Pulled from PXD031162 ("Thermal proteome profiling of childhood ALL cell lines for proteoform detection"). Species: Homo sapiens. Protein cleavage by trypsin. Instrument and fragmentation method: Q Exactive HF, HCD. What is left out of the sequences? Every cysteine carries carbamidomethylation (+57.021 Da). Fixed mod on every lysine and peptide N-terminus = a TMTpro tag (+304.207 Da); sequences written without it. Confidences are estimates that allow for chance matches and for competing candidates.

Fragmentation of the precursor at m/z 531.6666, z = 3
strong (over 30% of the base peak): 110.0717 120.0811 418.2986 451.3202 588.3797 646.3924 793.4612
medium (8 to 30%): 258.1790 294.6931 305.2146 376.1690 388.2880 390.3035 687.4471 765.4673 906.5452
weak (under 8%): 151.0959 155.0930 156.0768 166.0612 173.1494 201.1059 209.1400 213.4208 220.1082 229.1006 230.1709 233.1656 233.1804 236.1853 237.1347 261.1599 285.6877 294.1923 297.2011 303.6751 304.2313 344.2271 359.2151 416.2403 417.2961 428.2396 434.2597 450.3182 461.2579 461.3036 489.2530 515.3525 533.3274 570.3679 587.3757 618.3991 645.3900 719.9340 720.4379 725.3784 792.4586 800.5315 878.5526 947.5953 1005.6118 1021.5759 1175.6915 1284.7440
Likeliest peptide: IPMFIVHK - 99%
PTMs: only the fixed ones
Monoisotopic mass: 1591.9769 Da
Error: +0.6 ppm
Matched intensity: 85%
From protein: Prolyl endopeptidase (PREP, P48147)
Position in protein: 450-457
Protein's organism: Homo sapiens
Neutral mass: 1591.978 Da
Residues the ladder does not order: none
Assigned peaks: b1 = 418.2986 | b3 = 646.3924 | imm F = 120.0811 | y1 = 451.3202 | y2 = 588.3797 | b4 = 793.4612 | imm H = 110.0717 | y2²⁺ = 294.6931 | a1 = 390.3035 | whole tag = 305.2146 | y3 = 687.4471 | int. PMF = 376.1690 | a4 = 765.4673 | b5 = 906.5452 | int. PM = 229.1006 | int. PMFI = 489.2530 | int. VH = 237.1347 | a3 = 618.3991 | int. FI = 261.1599 | b6 = 1005.6118 | y4 = 800.5315 | y7 = 1175.6915 | b2 = 515.3525 | y3²⁺ = 344.2271 | int. VH-CO = 209.1400 | y2-H2O = 570.3679 | int. PM-CO = 201.1059 | int. FI-CO = 233.1656 | a5 = 878.5526 | y5 = 947.5953 | int. PMFIVH = 725.3784